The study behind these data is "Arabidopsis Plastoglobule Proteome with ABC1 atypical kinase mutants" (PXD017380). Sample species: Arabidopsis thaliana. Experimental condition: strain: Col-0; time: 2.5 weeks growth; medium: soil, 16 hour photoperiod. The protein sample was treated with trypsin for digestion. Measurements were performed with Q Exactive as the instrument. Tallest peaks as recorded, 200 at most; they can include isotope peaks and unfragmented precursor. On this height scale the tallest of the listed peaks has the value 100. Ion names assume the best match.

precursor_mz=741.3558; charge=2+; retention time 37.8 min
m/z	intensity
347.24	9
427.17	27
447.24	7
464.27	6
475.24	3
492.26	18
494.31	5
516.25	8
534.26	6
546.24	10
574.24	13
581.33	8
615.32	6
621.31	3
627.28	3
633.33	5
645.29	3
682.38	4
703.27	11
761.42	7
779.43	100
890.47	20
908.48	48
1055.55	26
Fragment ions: 581.33 y_5 | 682.38 y_6 +T | 779.43 y_7 +P | 908.48 y_8 +E | 1055.55 y_9 +F | 427.17 b_3 +KFC[Trioxidation] | 574.24 b_4 +F | 761.42 y_7-H2O | 890.47 y_8-H2O | 534.26 internal-PTSFT | 633.33 internal-PTSFTV
Leading candidate: KFC[Trioxidation]FEPTSFTVK
Confidence: 0.30
Other candidates: none in contention